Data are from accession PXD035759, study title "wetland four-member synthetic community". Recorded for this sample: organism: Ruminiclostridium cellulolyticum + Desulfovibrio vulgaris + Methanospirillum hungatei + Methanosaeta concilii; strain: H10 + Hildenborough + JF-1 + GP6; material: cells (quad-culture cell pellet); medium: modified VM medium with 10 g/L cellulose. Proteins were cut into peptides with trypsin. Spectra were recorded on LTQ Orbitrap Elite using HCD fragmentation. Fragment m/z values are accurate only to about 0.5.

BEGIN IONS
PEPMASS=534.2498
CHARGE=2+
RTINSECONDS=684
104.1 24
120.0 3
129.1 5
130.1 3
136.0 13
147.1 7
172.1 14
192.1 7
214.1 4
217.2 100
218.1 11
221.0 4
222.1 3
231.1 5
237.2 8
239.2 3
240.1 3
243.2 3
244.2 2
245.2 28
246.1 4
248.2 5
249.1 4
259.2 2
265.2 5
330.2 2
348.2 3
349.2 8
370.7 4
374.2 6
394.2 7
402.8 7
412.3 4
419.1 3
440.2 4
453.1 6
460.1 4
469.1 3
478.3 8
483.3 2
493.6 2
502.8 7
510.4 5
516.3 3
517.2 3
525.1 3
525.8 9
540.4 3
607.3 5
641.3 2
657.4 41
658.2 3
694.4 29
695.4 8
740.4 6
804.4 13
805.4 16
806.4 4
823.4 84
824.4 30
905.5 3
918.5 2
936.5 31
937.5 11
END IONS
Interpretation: MLESEETTK (prob. 99%)
Modified residues: none
Molecular formula: C43H74N10O19S
Theoretical neutral mass: 1066.4852 Da
Matched intensity: 58%
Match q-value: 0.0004
Source protein: Co-chaperonin GroES (groES, B8I5V9)
Protein's organism: Ruminiclostridium cellulolyticum
Observed mass: 1066.485 Da
Assignments:
217.2  a2
823.4  y7
936.5  y8
824.4  y7+i
694.4  y6
245.2  b2
805.4  y7-H2O
937.5  y8+i
695.4  y6+i
349.2  y3
478.3  y4
147.1  y1
374.2  b3
248.2  y2
607.3  y5
129.1  y1-H2O
918.5  y8-H2O